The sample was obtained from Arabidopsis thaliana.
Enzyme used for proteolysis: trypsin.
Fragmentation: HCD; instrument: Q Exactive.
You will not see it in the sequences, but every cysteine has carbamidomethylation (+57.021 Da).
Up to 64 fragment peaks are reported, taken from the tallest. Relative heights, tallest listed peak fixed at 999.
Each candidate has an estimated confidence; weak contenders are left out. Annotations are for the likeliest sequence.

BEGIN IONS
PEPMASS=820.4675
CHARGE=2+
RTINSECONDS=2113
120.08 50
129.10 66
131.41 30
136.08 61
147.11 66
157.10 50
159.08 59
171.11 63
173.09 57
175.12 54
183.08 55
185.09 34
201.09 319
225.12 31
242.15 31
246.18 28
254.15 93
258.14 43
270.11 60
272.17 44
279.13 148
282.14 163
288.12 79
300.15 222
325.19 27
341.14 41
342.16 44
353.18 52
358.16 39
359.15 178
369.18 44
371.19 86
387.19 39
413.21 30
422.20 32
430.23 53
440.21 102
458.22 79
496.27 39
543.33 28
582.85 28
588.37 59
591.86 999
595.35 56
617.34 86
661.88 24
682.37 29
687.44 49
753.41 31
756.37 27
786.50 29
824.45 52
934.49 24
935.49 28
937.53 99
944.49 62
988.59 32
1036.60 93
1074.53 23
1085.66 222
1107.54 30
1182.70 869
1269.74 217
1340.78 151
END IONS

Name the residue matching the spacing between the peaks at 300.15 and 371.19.
The two peaks differ by 71.04; this matches alanine (A), residue mass 71.04.

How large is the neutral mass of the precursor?
The expression (m/z − 1.00728) × 2 evaluates to 1638.920 Da.

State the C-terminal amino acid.
The residue is lysine (K).

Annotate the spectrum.
ion	m/z
y1 +K	147.11
y2 +V	246.18
y6	588.37
y7 +V	687.44
y8 +V	786.50
y10 +TT	988.59
y11 +P	1085.66
y11++	543.33
y12 +P	1182.70
y12++	591.86
y13 +S	1269.74
y14 +A	1340.78
b2 +EA	201.09
b3 +V	300.15
b4 +A	371.19
b5 +S	458.22
y1-H2O	129.10
y12-H2O++	582.85
y14-H2O++	661.88
b2-H2O	183.08
b3-H2O	282.14
b4-H2O	353.18
b5-H2O	440.21
b10-H2O	935.49
a2	173.09
a5	430.23
internal SP-CO	157.10
internal AS	159.08
internal AV	171.11
internal SP	185.09
internal AVA	242.15
internal VAS	258.14
internal PPTTV	496.27
internal PPTTVV	595.35

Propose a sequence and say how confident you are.
EAVASPPTTVVSAALVK
Match probability: 0.99